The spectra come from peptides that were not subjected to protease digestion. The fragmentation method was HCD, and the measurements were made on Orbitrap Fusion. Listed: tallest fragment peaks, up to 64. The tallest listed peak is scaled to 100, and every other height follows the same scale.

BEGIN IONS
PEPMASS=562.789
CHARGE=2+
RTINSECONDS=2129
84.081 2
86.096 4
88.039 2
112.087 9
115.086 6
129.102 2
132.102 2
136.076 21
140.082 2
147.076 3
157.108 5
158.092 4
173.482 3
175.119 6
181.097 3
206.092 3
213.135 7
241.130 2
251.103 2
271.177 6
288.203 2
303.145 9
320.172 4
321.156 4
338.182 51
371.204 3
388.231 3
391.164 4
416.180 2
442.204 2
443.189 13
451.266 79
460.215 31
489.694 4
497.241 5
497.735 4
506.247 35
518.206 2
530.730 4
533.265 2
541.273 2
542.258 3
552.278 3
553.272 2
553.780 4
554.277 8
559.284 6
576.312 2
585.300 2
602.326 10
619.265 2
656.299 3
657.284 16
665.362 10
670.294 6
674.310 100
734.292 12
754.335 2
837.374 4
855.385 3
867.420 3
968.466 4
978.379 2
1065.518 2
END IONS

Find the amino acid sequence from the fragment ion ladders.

Charge 2+ and m/z 562.789 put the neutral mass of the precursor at 1123.563 Da.

y series | from C-terminus | start H2O + H+ (19.018):
y1 132.102: +113.084 = L/I
y2 288.203: +156.101 = R
y3 451.266: +163.063 = Y
y5 665.362: +214.096 = a gap, perhaps D + V
y7 867.420: +202.058 = a gap, perhaps A + M, or C + V, or D + S
y8 968.466: +101.046 = T
Delta (MH+ - last y): 156.10 = R

b series, N-terminal end first, starting from the mass of a proton (1.007):
b? 460.215: +459.208 = an unresolved gap
b? 559.284: +99.069 = V
b? 674.310: +115.026 = D
b? 837.374: +163.064 = Y
What is left from the last b ion to MH+ less water: 269.19 = a gap, perhaps L/I + R

Combined: RT[202.058 Da]VDYRL. These steps give only the mass of each gap. I and L are not distinguished.

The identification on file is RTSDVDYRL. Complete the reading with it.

The gap of 202.058 is SD, calculated 202.059.
Calculated mass 1123.562 Da; observed 1123.563 Da.

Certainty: very strong, 99%
Fragment matches: imm L/I 86.096; imm D 88.039; imm R-NH3 112.087; y1 132.102; imm Y 136.076; b2-NH3 241.130; y2-NH3 271.177; y2 288.203; int(YR) 320.172; b4-H2O 442.204; b4-NH3 443.189; y3 451.266; b4 460.215; b8²⁺ 497.241; b5-H2O 541.273; b5-NH3 542.258; parent-H2O²⁺ 553.780; parent-NH3²⁺ 554.277; b5 559.284; b6-H2O 656.299; b6-NH3 657.284; y5 665.362; b6 674.310; b7 837.374; y7 867.420; y8 968.466